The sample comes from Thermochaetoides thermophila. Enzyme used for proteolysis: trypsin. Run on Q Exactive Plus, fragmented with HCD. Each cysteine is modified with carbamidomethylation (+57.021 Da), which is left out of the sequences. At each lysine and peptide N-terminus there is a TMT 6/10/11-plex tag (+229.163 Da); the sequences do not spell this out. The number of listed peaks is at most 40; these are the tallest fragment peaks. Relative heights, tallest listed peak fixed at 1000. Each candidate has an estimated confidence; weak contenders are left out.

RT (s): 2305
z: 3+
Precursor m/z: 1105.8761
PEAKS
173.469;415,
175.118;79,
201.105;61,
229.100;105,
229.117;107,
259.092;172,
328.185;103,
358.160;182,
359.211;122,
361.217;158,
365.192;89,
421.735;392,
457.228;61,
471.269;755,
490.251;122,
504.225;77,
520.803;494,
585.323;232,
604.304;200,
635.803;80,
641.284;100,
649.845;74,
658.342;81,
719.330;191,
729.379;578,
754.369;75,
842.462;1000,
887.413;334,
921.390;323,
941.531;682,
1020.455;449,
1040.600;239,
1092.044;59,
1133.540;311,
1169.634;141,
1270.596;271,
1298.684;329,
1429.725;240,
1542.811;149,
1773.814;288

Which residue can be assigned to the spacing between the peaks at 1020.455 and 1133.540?
Difference 113.085, in line with leucine or isoleucine (L/I) (residue mass 113.084).

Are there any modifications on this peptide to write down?
No modification to report.

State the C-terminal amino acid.
R, arginine.

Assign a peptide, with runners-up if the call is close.
1. EMPAAIVVEEMIPMFQHLVSDDQDSVR (almost certain)

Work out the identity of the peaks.
y1 175.118; y3 361.217; y5 604.304; y6 719.330; y8 921.390; y9 1020.455; y10 1133.540; y11 1270.596; y11²⁺ 635.803; y15 1773.814; y15²⁺ 887.413; b1 359.211; b2 490.251; b4 658.342; b5 729.379; b6 842.462; b7 941.531; b8 1040.600; b9 1169.634; b10 1298.684; b11 1429.725; b12 1542.811; b17²⁺ 1092.044; internal-MP-CO 201.105; internal-MP 229.100; internal-VE 229.117; internal-EE 259.092; internal-VVE 328.185; internal-VEE 358.160; internal-VVEE 457.228; internal-PMFQ 504.225; internal-PMFQH 641.284; internal-PMFQHL 754.369

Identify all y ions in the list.
y1, y3, y5, y6, y8, y9, y10, y11 and y15.